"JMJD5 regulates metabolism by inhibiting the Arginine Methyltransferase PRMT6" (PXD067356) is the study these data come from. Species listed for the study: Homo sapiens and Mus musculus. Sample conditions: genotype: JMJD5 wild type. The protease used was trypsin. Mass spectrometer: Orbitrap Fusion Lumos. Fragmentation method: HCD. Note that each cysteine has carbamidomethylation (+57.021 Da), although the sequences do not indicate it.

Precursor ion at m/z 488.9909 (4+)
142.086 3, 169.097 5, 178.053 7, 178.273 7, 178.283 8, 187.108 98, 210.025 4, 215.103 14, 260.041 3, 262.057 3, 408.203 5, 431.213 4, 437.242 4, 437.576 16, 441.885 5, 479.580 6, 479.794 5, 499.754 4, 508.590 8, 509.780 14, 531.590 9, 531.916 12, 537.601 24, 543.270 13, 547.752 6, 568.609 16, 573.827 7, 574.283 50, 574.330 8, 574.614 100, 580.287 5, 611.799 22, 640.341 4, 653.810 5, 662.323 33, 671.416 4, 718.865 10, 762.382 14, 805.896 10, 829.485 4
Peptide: DVQSSLTHSSRDSYRSK
Certainty: confident, 99%
Runners-up: nothing close
Modified residues: none; Monoisotopic mass: 1951.9348 Da; Precursor error: -0.1 ppm; Backbone bonds with an ion: 9 of 16; Source protein: NK-tumor recognition protein (NKTR, P30414); Measured neutral mass: 1951.934 Da
Matched peaks:
| m/z | ion |
|---|---|
| 187.11 | a2 |
| 215.10 | b2 |
| 408.20 | y10^3 |
| 441.89 | y11^3 |
| 479.58 | y12^3 |
| 499.75 | y8^2 |
| 508.59 | y13^3 |
| 537.60 | y14^3 |
| 543.27 | y9^2 |
| 580.29 | y15^3 |
| 611.80 | y10^2 |
| 640.34 | y5 |
| 653.81 | y11-NH3^2 |
| 662.32 | y11^2 |
| 718.87 | y12^2 |
| 762.38 | y13^2 |
| 805.90 | y14^2 |